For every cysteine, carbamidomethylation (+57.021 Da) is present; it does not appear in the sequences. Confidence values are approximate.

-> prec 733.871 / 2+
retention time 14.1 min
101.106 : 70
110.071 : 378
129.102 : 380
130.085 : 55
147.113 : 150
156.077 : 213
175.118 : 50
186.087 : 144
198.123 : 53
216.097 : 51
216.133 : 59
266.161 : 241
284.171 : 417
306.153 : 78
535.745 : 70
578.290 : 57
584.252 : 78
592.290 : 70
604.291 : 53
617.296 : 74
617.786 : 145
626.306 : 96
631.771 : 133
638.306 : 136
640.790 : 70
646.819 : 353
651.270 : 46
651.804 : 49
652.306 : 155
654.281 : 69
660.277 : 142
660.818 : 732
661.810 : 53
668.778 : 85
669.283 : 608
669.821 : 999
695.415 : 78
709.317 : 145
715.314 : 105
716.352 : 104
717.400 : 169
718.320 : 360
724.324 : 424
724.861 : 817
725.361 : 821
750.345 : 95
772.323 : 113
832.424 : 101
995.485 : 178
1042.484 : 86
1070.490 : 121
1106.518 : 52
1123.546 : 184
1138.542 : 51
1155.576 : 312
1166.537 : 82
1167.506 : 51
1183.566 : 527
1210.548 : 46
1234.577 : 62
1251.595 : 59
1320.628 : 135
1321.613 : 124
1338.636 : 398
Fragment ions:
- 101.106: a1+
- 110.071: imm. H
- 129.102: y1-H2O+
- 130.085: y1-NH3+
- 147.113: y1+
- 186.087: int NA
- 198.123: b2-H2O+
- 216.097: int SQ
- 216.133: b2+
- 266.161: y2-H2O+
- 284.171: y2+
- 535.745: b9++
- 592.290: b10++
- 617.296: b5-H2O+
- 617.786: y10-NH3++
- 626.306: y10++
- 651.804: b11-H2O++
- 652.306: b11-NH3++
- 660.818: b11++
- 669.821: y11++
- 695.415: y6+
- 724.861: parent-H2O++
- 725.361: parent-NH3++
- 772.323: b6+
- 832.424: y7+
- 995.485: y8+
- 1042.484: a9+
- 1070.490: b9+
- 1106.518: y9-NH3+
- 1123.546: y9+
- 1155.576: a10+
- 1166.537: b10-NH3+
- 1183.566: b10+
- 1234.577: y10-NH3+
- 1251.595: y10+
- 1320.628: b11+
- 1321.613: y11-NH3+
- 1338.636: y11+
Putative peptide: KSQQYDLNALHK and a sodium ion in place of a proton (+21.982 Da), position not fixed by the fragments, high
Precursor neutral mass: 1465.727 Da

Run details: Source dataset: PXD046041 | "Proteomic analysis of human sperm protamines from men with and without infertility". Sample from Homo sapiens. The peptides come from proteins digested with trypsin. Source instrument: Orbitrap Fusion Lumos.